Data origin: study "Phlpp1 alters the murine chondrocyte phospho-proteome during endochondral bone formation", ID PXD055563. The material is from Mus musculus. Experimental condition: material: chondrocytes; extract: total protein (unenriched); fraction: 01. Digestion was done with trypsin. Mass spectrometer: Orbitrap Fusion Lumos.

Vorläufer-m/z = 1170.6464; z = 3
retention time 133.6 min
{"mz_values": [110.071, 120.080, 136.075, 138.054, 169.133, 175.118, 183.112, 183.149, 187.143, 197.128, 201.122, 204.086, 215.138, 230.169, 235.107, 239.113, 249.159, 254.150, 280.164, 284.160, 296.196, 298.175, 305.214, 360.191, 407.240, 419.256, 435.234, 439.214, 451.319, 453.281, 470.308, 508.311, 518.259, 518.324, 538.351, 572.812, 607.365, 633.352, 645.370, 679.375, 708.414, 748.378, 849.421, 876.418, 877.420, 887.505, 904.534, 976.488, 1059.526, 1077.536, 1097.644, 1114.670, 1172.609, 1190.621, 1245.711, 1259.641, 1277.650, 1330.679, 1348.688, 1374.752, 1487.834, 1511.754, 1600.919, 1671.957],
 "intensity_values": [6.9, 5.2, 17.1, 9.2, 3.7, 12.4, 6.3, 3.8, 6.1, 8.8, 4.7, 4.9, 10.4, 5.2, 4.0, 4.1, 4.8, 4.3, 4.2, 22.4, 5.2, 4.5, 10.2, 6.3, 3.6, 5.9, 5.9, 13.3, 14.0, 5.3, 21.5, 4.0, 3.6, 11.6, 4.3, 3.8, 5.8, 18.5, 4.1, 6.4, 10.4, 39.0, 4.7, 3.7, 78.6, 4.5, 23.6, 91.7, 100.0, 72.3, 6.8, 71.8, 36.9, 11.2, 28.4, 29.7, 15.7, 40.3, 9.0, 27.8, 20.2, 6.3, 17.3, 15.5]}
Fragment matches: 110.071 = immonium H, 136.075 = immonium Y, 169.133 = internal-PV-CO, 175.118 = y_1, 183.112 = internal-VT-H2O, 187.143 = internal-TL-CO, 197.128 = internal-PV, 201.122 = internal-VT, 215.138 = internal-TL, 235.107 = internal-AY, 239.113 = internal-TH, 280.164 = internal-PVT-H2O, 296.196 = internal-PVV, 298.175 = internal-PVT, 305.214 = cleaved tag, 419.256 = b_2, 435.234 = internal-PVTH, 453.281 = y_4-NH3, 470.308 = y_4, 508.311 = internal-PLPVT, 518.324 = b_3, 607.365 = y_5, 633.352 = b_4, 645.370 = internal-PLPVTH, 708.414 = y_6, 748.378 = b_5, 849.421 = a_6, 877.420 = b_6, 887.505 = y_8-NH3, 904.534 = y_8, 976.488 = b_7, 1059.526 = b_8-H2O, 1077.536 = b_8, 1097.644 = y_10-NH3, 1114.670 = y_10, 1172.609 = b_9-H2O, 1190.621 = b_9, 1245.711 = y_11, 1259.641 = b_10-H2O, 1277.650 = b_10, 1330.679 = b_11-H2O, 1348.688 = b_11, 1374.752 = y_12, 1487.834 = y_13, 1511.754 = b_12, 1600.919 = y_14, 1671.957 = y_15
Assignment: (tmtpro)-GGVDDEVTLSAYITIALLEMPLPVTHPVVR (confidence 99%)
Error: -0.1 ppm
Explained intensity: 89%
Bonds covered: 22 of 29
Protein match: Alpha-2-macroglobulin (A2M, Q7SIH1)
Protein positions: 1130-1159
Protein's organism: Bos taurus
Observed mass: 3508.917 Da
Order taken from the database: G1-G2, I13-I15, P21-L22, P23-V24, P27-V29